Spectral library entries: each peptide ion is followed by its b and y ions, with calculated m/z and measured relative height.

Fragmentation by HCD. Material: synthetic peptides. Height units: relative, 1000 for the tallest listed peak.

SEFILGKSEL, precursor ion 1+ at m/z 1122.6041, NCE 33
217.082 <460> b(2)+
348.177 <40> y(3)+
364.150 <1000> b(3)+
476.271 <150> y(4)+
477.234 <300> b(4)+
533.293 <250> y(5)+
590.318 <40> b(5)+
646.377 <150> y(6)+
647.340 <40> b(6)+
862.467 <90> b(8)+
991.509 <50> b(9)+

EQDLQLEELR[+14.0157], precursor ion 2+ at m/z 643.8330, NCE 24
189.135 <120> y(1)+
258.108 <170> b(2)+
302.219 <150> y(2)+
373.135 <90> b(3)+
401.227 <50> y(6)++
431.261 <260> y(3)+
457.769 <50> y(7)++
486.219 <60> b(4)+
515.282 <30> y(8)++
560.304 <570> y(4)+
579.312 <20> y(9)++
614.278 <50> b(5)+
673.388 <1000> y(5)+
727.362 <40> b(6)+
801.446 <790> y(6)+
856.405 <20> b(7)+
914.531 <170> y(7)+
985.447 <10> b(8)+
1029.557 <460> y(8)+

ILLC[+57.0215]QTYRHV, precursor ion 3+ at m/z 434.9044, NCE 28
118.086 <40> y(1)+
227.175 <270> b(2)+
255.145 <100> y(2)+
402.212 <30> y(6)++
411.246 <80> y(3)+
482.227 <680> y(7)++
538.769 <1000> y(8)++
574.310 <170> y(4)+
595.311 <640> y(9)++
675.357 <350> y(5)+
803.416 <550> y(6)+
963.447 <330> y(7)+
1076.531 <20> y(8)+

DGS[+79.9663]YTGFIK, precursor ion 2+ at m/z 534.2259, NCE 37
147.113 <950> y(1)+
173.056 <160> b(2)+
260.197 <510> y(2)+
340.054 <70> b(3)+
407.265 <120> y(3)+
464.287 <490> y(4)+
565.334 <1000> y(5)+
728.398 <160> y(6)+

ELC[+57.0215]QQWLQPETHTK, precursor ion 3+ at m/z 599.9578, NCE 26
147.113 <90> y(1)+
243.134 <30> b(2)+
356.685 <360> y(6)++
477.256 <20> y(8)++
486.267 <70> y(4)+
570.296 <70> y(9)++
634.325 <80> y(10)++
659.282 <90> b(5)+
698.354 <40> y(11)++
712.362 <1000> y(6)+
778.370 <200> y(12)++
840.421 <130> y(7)+
845.361 <180> b(6)+
958.445 <40> b(7)+

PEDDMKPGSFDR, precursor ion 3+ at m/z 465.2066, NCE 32
175.119 <180> y(1)+
227.103 <190> b(2)+
290.146 <20> y(2)+
339.664 <320> y(6)++
342.130 <70> b(3)+
403.711 <60> y(7)++
407.176 <20> b(7)++
437.214 <20> y(3)+
457.157 <340> b(4)+
469.232 <20> y(8)++
524.246 <90> y(4)+
526.745 <20> y(9)++
581.268 <280> y(5)+
584.259 <70> y(10)++
588.197 <30> b(5)+
648.780 <100> y(11)++
678.321 <1000> y(6)+
716.292 <20> b(6)+
806.416 <50> y(7)+

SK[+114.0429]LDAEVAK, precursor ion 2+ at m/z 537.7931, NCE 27
147.113 <90> y(1)+
218.150 <120> y(2)+
317.218 <60> y(3)+
330.177 <230> b(2)+
443.261 <120> b(3)+
446.261 <30> y(4)+
494.277 <140> y(8)++
517.298 <110> y(5)+
558.288 <40> b(4)+
629.325 <30> b(5)+
632.325 <340> y(6)+
745.409 <1000> y(7)+
758.368 <70> b(6)+
857.436 <70> b(7)+
928.473 <50> b(8)+